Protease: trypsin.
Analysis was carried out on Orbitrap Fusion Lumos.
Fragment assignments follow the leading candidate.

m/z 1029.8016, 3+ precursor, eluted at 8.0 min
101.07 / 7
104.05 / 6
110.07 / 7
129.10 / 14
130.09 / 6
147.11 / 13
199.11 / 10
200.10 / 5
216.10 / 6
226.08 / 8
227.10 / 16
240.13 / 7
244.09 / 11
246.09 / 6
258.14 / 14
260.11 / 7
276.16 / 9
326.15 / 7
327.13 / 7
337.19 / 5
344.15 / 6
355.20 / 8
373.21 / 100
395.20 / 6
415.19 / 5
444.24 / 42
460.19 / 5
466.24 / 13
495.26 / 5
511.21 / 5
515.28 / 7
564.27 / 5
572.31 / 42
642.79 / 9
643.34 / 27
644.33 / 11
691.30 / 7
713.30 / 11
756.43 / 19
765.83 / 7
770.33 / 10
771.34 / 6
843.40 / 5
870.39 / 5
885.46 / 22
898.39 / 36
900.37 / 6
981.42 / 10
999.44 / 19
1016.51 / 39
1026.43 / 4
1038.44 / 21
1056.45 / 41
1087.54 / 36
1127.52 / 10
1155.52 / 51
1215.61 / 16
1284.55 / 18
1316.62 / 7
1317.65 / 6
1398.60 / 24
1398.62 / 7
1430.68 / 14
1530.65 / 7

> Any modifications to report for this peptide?
Yes. To be listed: carbamidomethylation on C6.

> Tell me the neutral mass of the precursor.
By the relation M = (m/z − 1.00728) × 3, M is 3086.383 Da.

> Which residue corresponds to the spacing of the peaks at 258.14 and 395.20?
They sit 137.06 apart, and that matches histidine (H) (residue mass 137.06).

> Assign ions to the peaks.
147.11 y1 +K | 276.16 y2 +E | 373.21 y3 +P | 444.24 y4 +A | 515.28 y5 +A | 572.31 y6 +G | 643.34 y7 +A | 756.43 y8 +L | 885.46 y9 +E | 1016.51 y10 +M | 1087.54 y11 +A | 1215.61 y12 +Q | 1430.68 y14 +NT | 258.14 b2 +KE | 395.20 b3 +H | 466.24 b4 +A | 713.30 b6 +SC(+57.02) | 770.33 b7 +G | 898.39 b8 +Q | 999.44 b9 +T | 1056.45 b10 +G | 1155.52 b11 +V | 1284.55 b12 +E | 642.79 b12 2+ | 1398.60 b13 +N | 129.10 y1-H2O | 130.09 y1-NH3 | 355.20 y3-H2O | 240.13 b2-H2O | 981.42 b9-H2O | 1038.44 b10-H2O | 691.30 b13-NH3 2+ | 870.39 a8 | 1127.52 a11 | 199.11 int. PE-CO | 200.10 int. QA | 216.10 int. NT | 226.08 int. EN-H2O | 227.10 int. PE | 244.09 int. EN | 246.09 int. NM | 260.11 int. MQ | 326.15 int. QNT-H2O | 344.15 int. QNT | 415.19 int. NTQA | 460.19 int. QAME | 101.07 immonium Q | 104.05 immonium M | 110.07 immonium H

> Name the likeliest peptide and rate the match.
KEHASC(+57.02)GQTGVENMQNTQAMELAGAAPEK, probability 99%